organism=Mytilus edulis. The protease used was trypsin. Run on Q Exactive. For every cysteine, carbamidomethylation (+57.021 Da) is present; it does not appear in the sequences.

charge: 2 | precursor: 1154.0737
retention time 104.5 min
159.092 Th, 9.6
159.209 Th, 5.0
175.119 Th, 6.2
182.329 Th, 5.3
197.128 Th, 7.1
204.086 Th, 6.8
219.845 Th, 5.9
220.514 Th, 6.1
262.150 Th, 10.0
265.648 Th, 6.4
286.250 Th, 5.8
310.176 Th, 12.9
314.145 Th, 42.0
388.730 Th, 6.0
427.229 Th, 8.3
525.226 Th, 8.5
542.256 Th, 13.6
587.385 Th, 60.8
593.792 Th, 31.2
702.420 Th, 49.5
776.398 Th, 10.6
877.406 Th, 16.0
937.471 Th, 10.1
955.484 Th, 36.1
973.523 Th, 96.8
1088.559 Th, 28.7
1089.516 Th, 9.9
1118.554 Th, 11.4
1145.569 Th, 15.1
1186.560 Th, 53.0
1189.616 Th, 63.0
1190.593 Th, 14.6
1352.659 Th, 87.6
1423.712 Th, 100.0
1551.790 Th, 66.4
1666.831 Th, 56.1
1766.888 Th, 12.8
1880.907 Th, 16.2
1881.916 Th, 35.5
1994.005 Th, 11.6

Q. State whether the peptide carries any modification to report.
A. No, none.

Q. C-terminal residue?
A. Residue: arginine (R).

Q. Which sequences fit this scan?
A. ANQIDVDKAYTDGVDDVLISR, probability 0.99

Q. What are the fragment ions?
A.
* 175.119 = y1 +R
* 262.150 = y2 +S
* 587.385 = y5 +VLI
* 702.420 = y6 +D
* 973.523 = y9 +GVD
* 1088.559 = y10 +D
* 1189.616 = y11 +T
* 1352.659 = y12 +Y
* 1423.712 = y13 +A
* 1551.790 = y14 +K
* 776.398 = y14 2+
* 1666.831 = y15 +D
* 1880.907 = y17 +DV
* 1994.005 = y18 +I
* 314.145 = b3 +ANQ
* 427.229 = b4 +I
* 542.256 = b5 +D
* 955.484 = b9
* 1118.554 = b10 +Y
* 525.226 = b5-NH3
* 937.471 = b9-H2O
* 1145.569 = parent-NH3 2+
* 1881.916 = y17 isotope

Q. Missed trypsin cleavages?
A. The missed-cleavage count is 1, with no cut after K8.

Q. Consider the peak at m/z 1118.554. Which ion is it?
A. The ion b10 accounts for m/z 1118.554: the first 10 residues (ANQIDVDKAY), charge 1+.

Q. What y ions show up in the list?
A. y1, y2, y5, y6, y9, y10, y11, y12, y13, y14, y15, y17 and y18.

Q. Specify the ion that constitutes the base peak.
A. The signal at m/z 1423.712 is annotated y13: the last 13 residues (AYTDGVDDVLISR), charge 1+.